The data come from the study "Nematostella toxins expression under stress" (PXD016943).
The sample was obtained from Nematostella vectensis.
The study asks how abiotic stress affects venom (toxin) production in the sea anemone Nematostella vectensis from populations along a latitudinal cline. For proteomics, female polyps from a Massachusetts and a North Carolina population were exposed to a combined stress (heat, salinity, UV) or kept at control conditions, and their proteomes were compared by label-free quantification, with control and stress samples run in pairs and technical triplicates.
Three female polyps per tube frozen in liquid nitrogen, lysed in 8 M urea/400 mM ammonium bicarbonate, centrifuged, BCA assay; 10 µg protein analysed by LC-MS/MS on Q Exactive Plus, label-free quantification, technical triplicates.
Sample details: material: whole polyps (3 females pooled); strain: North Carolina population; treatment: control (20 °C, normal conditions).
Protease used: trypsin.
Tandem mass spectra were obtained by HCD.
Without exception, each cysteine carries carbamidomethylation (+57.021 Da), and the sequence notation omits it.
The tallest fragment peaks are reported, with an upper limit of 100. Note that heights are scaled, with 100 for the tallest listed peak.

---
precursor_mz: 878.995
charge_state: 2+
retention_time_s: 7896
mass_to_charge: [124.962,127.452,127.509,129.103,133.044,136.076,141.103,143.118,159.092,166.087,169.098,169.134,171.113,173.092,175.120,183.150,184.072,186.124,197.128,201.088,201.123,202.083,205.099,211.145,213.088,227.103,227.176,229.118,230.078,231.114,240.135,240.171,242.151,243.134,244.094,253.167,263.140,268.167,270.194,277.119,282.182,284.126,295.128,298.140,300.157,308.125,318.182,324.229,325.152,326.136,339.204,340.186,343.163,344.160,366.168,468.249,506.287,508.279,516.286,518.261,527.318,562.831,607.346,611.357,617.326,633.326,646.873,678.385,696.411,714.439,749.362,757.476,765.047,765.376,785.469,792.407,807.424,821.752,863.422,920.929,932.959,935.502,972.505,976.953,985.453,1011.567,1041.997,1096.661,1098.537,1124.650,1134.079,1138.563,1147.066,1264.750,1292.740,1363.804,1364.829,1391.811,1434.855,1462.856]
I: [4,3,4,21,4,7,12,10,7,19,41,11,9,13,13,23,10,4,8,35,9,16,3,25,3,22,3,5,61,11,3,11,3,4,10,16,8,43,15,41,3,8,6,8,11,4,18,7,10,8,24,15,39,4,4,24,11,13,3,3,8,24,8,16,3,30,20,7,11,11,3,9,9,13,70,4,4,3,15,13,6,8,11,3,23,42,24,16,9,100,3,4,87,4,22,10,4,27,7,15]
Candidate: LRPSFLAPELPAVAEF - confident
Modified residues: none
Theoretical neutral mass: 1755.9560 Da
Explained intensity: 47%
From protein: Trifunctional enzyme subunit beta, mitochondrial (NEMVEDRAFT_v1g120584, A7SJI9)
Location: 164-179
Protein's organism: Nematostella vectensis
Fragment annotation: y1+ 166.087, AVA internal 242.151, b2-NH3+ 253.167, PAV internal 268.167, b2+ 270.194, y2-H2O+ 277.119, LAP internal 282.182, y2+ 295.128, APE internal 298.140, VAE internal 300.157, PAVA internal 339.204, PEL internal 340.186, y3+ 366.168, PAVAE internal 468.249, b9++ 506.287, PELPA internal 508.279, PSFLA internal 516.286, y5-H2O+ 518.261, b10++ 562.831, PELPAV internal 607.346, b11++ 611.357, y6+ 633.326, b12++ 646.873, b13++ 696.411, b6+ 714.439, a7+ 757.476, b7+ 785.469, y9+ 972.505, b9+ 1011.567, a10+ 1096.661, b10+ 1124.650, a12+ 1264.750, b12+ 1292.740, b13+ 1391.811, a14+ 1434.855, b14+ 1462.856